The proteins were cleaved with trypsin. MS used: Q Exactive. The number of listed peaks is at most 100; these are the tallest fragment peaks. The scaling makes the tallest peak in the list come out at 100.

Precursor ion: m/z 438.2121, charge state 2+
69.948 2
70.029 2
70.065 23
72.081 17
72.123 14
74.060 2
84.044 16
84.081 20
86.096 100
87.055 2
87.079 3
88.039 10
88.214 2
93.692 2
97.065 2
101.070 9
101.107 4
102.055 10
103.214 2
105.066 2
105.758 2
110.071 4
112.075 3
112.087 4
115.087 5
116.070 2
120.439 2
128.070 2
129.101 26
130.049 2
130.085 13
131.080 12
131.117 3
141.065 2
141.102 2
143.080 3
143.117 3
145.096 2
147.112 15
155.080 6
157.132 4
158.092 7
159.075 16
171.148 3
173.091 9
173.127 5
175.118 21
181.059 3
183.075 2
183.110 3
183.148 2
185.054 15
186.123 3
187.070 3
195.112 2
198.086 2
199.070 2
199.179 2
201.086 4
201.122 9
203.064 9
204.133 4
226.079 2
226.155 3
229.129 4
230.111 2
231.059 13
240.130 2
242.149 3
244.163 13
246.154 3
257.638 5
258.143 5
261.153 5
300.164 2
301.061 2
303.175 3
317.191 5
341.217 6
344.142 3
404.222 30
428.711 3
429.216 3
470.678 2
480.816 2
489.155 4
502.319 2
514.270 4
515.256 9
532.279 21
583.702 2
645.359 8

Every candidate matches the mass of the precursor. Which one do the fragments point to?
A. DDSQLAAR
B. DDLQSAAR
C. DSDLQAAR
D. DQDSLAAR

B, which is DDLQSAAR. Per candidate, the matched b and y ions number 5 for A, 8 for B, 4 for C and 3 for D.

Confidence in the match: 99%
Marked peaks: 84.044 imm. Q-NH3; 86.096 imm. L/I; 88.039 a1+; 101.070 imm. Q; 112.087 imm. R-NH3; 158.092 y1-NH3+; 175.118 y1+; 203.064 a2+; 229.129 y2-NH3+; 230.111 int(SAA); 231.059 b2+; 246.154 y2+; 257.638 y5-H2O++; 300.164 y3-NH3+; 317.191 y3+; 344.142 b3+; 404.222 y4+; 514.270 y5-H2O+; 515.256 y5-NH3+; 532.279 y5+; 645.359 y6+